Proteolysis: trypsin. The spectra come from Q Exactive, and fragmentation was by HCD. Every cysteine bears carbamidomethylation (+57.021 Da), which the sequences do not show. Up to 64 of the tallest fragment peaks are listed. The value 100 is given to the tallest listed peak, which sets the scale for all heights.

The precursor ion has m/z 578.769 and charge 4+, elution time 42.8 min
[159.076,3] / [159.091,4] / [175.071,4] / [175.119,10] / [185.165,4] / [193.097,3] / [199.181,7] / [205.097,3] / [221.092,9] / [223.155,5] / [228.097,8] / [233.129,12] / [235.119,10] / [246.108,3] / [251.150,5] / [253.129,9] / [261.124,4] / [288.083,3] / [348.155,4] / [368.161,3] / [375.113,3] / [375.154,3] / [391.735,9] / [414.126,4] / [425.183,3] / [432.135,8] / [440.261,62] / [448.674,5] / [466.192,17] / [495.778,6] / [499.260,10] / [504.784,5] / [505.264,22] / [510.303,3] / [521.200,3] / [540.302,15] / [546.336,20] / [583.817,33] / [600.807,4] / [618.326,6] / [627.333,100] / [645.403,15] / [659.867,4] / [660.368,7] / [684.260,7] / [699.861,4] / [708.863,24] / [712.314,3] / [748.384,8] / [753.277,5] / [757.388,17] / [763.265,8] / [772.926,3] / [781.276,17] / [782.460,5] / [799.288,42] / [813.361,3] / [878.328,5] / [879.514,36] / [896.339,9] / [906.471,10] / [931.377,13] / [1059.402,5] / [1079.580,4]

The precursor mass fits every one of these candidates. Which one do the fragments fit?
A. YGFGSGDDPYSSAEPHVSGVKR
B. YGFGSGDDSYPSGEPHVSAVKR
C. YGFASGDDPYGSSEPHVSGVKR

YGFGSGDDPYSSAEPHVSGVKR, option A.

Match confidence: 0.99
Assignments: {"internal-SA": 159.076, "internal-SS": 175.071, "y(1)": 175.119, "a(2)": 193.097, "internal-GF": 205.097, "b(2)": 221.092, "internal-SSA-H2O": 228.097, "internal-PY-CO": 233.129, "internal-PH": 235.119, "internal-SSA": 246.108, "internal-PY": 261.124, "internal-GDD": 288.083, "internal-PYS": 348.155, "b(3)": 368.161, "internal-SGDD": 375.113, "internal-SSAE": 375.154, "y(7)++": 391.735, "b(4)": 425.183, "y(8)++": 440.261, "y(9)-H2O++": 495.778, "y(9)++": 504.784, "y(14)+++": 505.264, "y(10)++": 540.302, "y(5)": 546.336, "y(11)++": 583.817, "y(12)-H2O++": 618.326, "y(12)++": 627.333, "y(6)": 645.403, "b(7)": 684.260, "y(13)-H2O++": 699.861, "y(13)++": 708.863, "y(14)-H2O++": 748.384, "y(14)++": 757.388, "b(8)-H2O": 781.276, "y(7)": 782.460, "b(8)": 799.288, "b(9)-H2O": 878.328, "y(8)": 879.514, "b(9)": 896.339, "b(10)": 1059.402}